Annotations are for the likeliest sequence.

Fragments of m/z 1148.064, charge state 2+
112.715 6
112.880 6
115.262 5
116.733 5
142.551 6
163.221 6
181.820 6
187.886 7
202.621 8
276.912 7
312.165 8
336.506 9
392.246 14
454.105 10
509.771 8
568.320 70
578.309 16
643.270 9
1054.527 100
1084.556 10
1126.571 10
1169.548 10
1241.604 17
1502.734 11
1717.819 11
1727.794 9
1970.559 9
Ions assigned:
- 312.165: y3-NH3
- 392.246: b1
- 568.320: y6
- 578.309: b3
- 1054.527: y11
- 1126.571: b8
- 1169.548: y12
- 1241.604: b9
- 1502.734: y15
- 1717.819: y17
- 1727.794: b14
Likeliest peptide: (tmtpro)-SGETNGYLDGTQAEPAAGPR
Confidence: probable
Modifications: a TMTpro tag on the N-terminus | Chemical formula: C90[13C]7H152N26[15N]2O36 | Calculated monoisotopic mass: 2294.1100 Da | Share of listed intensity explained: 70% | Cleavages seen: 6 of 19 | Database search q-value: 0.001 | Source protein: Neutral amino acid transporter A (Slc1a4, O35874) | Protein positions: 4-23 | Precursor neutral mass: 2294.113 Da | Order taken from the database: G2-E3, T4-N5, G6-L8, G10-E14, P15-R20

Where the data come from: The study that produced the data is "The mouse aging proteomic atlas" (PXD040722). The sample is from Mus musculus. Recorded for this sample: strain: C57BL/6J; genotype: wild type; mixed in run: ages 6, 15, 24 and 30 months. Digestion of the proteins employed trypsin. MS used: Orbitrap Fusion Lumos.